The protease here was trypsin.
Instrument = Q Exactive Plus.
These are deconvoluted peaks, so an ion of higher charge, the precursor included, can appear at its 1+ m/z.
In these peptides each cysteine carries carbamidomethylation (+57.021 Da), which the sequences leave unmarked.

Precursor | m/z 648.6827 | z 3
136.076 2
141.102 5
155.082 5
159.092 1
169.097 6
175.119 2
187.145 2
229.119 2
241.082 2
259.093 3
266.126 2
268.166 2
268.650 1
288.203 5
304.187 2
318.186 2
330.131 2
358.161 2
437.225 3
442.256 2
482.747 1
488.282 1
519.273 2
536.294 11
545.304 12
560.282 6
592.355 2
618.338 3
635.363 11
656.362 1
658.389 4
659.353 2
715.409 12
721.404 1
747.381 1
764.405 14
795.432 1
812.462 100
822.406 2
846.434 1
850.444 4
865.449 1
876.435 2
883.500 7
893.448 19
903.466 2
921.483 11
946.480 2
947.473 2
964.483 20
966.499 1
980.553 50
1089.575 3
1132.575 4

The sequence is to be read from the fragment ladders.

A neutral mass of 1943.026 Da follows from the precursor at m/z 648.6827 with charge 3+.

Reading from the C-terminal end, the y series starts at water plus a proton (19.018):
y1 175.119: +156.101 = R
y2 288.203: +113.084 = L/I
y4 488.282: +200.079 = perhaps A + E (order unknown)
y5 545.304: +57.022 = G
y6 658.389: +113.085 = L/I
y7 715.409: +57.020 = G
y8 812.462: +97.053 = P
y9 883.500: +71.038 = A
y10 980.553: +97.053 = P
Step from the final y ion to the whole peptide (MH+): 963.48 = a gap (residues unknown)

The b ions, taken from the N-terminus, build up from a proton (1.007):
b2 266.126: +265.119 = perhaps H + Q (order unknown)
b3 437.225: +171.099 = K(+43.01)
b4 536.294: +99.069 = V
b5 635.363: +99.069 = V
b6 764.405: +129.042 = E
b7 893.448: +129.043 = E
b8 964.483: +71.035 = A
b10 1132.575: +168.092 = perhaps A + P (order unknown)

The steps fix [265.119 Da]K[Carbamyl]VVEEAPAPGLG[200.079 Da]LR, where a mass stands for residues that they leave open. L stands for leucine or isoleucine, which have the same mass.

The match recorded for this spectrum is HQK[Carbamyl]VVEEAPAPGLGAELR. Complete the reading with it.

HQ weighs 265.117, for the gap of 265.119.
AE weighs 200.080, for the gap of 200.079.
Calculated mass 1943.022 Da; observed 1943.026 Da.

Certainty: strong, 90%
Peak identities: 141.102 = AP-CO internal; 155.082 = PG internal; 169.097 = AP internal; 175.119 = y1; 229.119 = VE internal; 241.082 = EE-H2O internal; 259.093 = EE internal; 266.126 = b2; 268.166 = PGL internal; 268.650 = b4²⁺; 288.203 = y2; 318.186 = b5²⁺; 330.131 = EEA internal; 358.161 = VEE internal; 437.225 = b3; 442.256 = y9²⁺; 482.747 = b8²⁺; 488.282 = y4; 519.273 = b4-NH3; 536.294 = b4; 545.304 = y5; 618.338 = b5-NH3; 635.363 = b5; 658.389 = y6; 715.409 = y7; 747.381 = b6-NH3; 764.405 = b6; 795.432 = y8-NH3; 812.462 = y8; 865.449 = a7; 883.500 = y9; 893.448 = b7; 946.480 = b8-H2O; 964.483 = b8; 980.553 = y10; 1132.575 = b10